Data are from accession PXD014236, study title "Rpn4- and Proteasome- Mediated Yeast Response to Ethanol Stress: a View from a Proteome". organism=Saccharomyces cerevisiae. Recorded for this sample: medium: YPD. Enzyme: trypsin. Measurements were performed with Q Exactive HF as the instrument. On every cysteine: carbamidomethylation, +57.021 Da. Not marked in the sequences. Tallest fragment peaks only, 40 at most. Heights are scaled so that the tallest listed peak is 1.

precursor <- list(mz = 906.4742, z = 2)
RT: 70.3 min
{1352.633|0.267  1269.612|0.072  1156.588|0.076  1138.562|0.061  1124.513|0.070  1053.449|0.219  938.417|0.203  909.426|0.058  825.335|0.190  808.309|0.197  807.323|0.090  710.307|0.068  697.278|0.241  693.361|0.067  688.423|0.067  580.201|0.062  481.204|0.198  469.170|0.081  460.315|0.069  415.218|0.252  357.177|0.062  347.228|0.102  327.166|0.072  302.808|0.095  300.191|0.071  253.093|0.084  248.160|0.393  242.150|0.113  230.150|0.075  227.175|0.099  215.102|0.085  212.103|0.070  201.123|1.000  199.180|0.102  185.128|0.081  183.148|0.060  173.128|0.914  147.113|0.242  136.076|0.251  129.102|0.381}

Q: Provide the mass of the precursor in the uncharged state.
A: M = (m/z − 1.00728) × 2 = 1810.934 Da.

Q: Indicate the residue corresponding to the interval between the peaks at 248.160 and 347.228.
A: The separation is 99.068, consistent with valine (V) at residue mass 99.068.

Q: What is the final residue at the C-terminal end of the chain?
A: K, lysine.

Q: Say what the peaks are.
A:
129.102	y1-H2O
147.113	y1
173.128	a2
201.123	b2
215.102	int. VD
230.150	y2-H2O
242.150	int. LQ
248.160	y2
253.093	int. HD
300.191	b3
347.228	y3
357.177	int. DLQ
415.218	b4
460.315	y4
469.170	int. SEHD
481.204	int. HDLD
688.423	y6
1124.513	b10
1138.562	y10-H2O
1156.588	y10
1352.633	b12

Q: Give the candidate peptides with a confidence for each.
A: SLVDLQSEHDLDIVTK [confident]

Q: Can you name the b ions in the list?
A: b2, b3, b4, b10 and b12.

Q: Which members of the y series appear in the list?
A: y1, y2, y3, y4, y6 and y10.

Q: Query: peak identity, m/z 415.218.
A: The ion observed at m/z 415.218 is b4. It represents the first 4 residues (SLVD), charge 1+.